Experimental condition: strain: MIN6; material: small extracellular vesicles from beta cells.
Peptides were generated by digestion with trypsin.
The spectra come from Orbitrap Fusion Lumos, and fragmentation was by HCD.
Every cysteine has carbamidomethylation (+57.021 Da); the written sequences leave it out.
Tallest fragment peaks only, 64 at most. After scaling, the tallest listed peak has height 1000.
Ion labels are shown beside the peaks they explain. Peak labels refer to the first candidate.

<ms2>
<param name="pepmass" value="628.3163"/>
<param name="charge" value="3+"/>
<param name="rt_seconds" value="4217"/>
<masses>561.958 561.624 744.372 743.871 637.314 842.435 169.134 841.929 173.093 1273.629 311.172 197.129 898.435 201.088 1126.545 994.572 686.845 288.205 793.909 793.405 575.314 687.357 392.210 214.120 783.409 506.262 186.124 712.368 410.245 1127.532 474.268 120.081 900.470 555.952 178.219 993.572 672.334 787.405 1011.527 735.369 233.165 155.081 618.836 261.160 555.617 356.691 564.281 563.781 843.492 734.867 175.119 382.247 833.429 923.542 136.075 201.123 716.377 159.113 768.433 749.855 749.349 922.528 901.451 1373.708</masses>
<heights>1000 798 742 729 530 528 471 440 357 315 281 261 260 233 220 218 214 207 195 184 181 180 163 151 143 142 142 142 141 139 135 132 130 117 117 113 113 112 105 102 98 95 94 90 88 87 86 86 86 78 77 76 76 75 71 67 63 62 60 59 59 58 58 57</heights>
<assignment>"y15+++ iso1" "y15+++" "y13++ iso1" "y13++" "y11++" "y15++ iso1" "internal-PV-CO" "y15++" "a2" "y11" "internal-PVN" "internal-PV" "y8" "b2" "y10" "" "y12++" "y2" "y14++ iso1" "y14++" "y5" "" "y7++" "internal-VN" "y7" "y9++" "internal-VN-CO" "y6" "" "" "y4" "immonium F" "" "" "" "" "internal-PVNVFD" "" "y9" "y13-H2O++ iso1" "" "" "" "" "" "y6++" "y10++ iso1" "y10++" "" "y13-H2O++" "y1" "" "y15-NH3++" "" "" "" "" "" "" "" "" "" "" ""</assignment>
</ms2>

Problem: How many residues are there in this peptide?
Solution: Number of residues: 17.

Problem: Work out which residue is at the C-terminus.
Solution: Arginine [R].

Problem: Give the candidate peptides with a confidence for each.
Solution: AEPVNVFDIDAHTGEIR, 99%